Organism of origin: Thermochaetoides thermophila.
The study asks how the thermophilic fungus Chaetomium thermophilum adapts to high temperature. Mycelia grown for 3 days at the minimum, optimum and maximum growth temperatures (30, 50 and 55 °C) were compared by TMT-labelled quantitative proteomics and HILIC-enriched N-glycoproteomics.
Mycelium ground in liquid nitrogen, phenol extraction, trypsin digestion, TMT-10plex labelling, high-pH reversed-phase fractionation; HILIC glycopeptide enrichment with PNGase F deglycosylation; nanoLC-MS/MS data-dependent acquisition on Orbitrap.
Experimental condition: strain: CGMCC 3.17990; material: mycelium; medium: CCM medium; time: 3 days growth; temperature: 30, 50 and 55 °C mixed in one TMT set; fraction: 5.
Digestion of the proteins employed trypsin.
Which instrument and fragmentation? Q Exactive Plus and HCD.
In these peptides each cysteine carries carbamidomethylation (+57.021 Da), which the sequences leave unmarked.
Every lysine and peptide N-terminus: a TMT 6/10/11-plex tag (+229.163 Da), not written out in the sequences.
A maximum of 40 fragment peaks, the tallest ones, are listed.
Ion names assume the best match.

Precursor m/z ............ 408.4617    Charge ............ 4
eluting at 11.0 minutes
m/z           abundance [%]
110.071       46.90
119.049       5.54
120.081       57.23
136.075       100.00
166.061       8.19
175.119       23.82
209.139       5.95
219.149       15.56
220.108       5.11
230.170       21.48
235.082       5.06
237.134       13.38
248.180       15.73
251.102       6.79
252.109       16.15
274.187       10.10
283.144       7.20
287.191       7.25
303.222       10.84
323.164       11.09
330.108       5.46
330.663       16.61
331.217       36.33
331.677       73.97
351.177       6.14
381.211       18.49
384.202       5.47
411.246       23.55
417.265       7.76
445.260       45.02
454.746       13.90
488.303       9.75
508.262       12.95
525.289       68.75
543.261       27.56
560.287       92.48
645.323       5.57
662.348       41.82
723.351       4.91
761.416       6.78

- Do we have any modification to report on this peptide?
  No.

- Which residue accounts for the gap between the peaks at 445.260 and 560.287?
  The two peaks differ by 115.027; this matches aspartate (D), residue mass 115.027.

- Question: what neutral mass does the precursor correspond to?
  Take the m/z, subtract 1.00728, multiply what remains by 4, and you get 1629.818 Da.

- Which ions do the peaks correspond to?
  y1 at 175.119, y2 at 274.187, y3 at 411.246, y4 at 525.289, y5 at 662.348, y5++ at 331.677, y6 at 761.416, y6++ at 381.211, y7++ at 454.746, b1 at 331.217, b2 at 445.260, b3 at 560.287, b4 at 723.351, y4-NH3 at 508.262, y5-NH3 at 645.323, y5-NH3++ at 323.164, b3-NH3 at 543.261, a1 at 303.222, a2 at 417.265, internal-VH-CO at 209.139, internal-VH at 237.134, internal-HN at 252.109, internal-VHN at 351.177, internal-FVH at 384.202, imm. H at 110.071, imm. F at 120.081, imm. Y at 136.075, cleaved tag at 230.170

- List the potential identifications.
  * TNDYFVHNHVR 99%

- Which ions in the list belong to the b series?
  b1, b2, b3 and b4.